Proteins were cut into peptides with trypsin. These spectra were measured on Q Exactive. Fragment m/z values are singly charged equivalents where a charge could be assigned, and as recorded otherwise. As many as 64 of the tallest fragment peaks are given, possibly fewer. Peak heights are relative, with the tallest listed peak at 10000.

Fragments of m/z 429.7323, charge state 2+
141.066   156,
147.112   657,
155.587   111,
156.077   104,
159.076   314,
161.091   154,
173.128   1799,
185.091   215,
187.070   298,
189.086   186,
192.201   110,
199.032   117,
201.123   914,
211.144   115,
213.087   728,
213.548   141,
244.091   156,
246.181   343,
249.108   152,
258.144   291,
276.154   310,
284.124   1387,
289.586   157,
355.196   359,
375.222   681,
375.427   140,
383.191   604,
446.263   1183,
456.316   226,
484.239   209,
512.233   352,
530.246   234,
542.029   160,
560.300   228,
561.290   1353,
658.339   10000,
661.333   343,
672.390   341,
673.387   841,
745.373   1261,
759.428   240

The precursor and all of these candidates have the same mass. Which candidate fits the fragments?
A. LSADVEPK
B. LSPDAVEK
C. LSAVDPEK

LSPDAVEK, choice B. How many b and y ions does each candidate match? 4 for A, 9 for B and 5 for C.

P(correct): 99%
Assigned peaks: 147.112 [y(1)], 159.076 [DA-CO internal], 173.128 [a(2)], 185.091 [SP internal], 187.070 [DA internal], 201.123 [b(2)], 213.087 [PD internal], 258.144 [y(2)-H2O], 276.154 [y(2)], 284.124 [PDA internal], 375.222 [y(3)], 383.191 [PDAV internal], 446.263 [y(4)], 484.239 [b(5)], 512.233 [PDAVE internal], 561.290 [y(5)], 658.339 [y(6)], 745.373 [y(7)]